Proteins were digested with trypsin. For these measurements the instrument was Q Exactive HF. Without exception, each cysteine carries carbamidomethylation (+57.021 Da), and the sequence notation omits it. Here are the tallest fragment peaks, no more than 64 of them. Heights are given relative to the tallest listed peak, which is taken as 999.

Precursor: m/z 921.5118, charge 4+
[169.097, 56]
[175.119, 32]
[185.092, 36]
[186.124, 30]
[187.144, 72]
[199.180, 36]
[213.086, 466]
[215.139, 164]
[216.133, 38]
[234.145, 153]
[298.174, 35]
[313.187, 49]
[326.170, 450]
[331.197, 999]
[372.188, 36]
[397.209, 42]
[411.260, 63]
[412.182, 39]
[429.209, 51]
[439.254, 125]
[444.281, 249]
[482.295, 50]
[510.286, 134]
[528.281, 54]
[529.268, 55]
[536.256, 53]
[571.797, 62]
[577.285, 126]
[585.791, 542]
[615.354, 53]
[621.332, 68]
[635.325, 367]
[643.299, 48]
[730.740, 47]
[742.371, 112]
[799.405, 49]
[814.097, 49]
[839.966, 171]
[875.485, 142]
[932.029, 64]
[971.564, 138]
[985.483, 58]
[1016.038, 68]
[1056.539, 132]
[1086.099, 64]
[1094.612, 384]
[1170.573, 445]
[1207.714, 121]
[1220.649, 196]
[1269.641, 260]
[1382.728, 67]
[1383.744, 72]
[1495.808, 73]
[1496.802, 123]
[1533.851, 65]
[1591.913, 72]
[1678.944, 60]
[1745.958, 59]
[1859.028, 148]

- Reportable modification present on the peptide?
  Yes, as follows: deamidation on N22.

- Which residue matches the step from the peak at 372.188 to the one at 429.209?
  A difference of 57.021 is observed; it matches glycine (G), residue mass 57.021.

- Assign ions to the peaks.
  y(2)+ at 234.145, y(3)+ at 331.197, y(4)+ at 444.281, y(9)+ at 971.564, y(11)+ at 1207.714, y(15)+ at 1591.913, y(16)+ at 1678.944, y(16)++ at 839.966, y(17)++ at 875.485, y(18)++ at 932.029, y(21)++ at 1094.612, b(4)+ at 372.188, b(5)+ at 429.209, b(6)+ at 528.281, b(10)+ at 985.483, b(11)+ at 1056.539, b(12)+ at 1170.573, b(12)++ at 585.791, b(13)+ at 1269.641, b(13)++ at 635.325, b(14)+ at 1382.728, b(15)+ at 1495.808, y(2)-H2O+ at 216.133, y(3)-H2O+ at 313.187, y(21)-NH3++ at 1086.099, b(2)-H2O+ at 169.097, b(5)-NH3+ at 412.182, b(12)-NH3++ at 577.285, PS internal at 185.092, PD internal at 213.086, IPS internal at 298.174, IPD internal at 326.170, IIPS internal at 411.260, IIPD internal at 439.254, b(15)+ isotope at 1496.802

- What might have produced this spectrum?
  VSNAGVKVDDANVIIPDILASN(+0.98)GVIHVIDSVIIPSK
Reliability: 0.90
Not ruled out: none in contention

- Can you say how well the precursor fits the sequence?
  The error is -0.3 ppm, given a calculated m/z of 921.5121.

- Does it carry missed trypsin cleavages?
  1 altogether: after K7.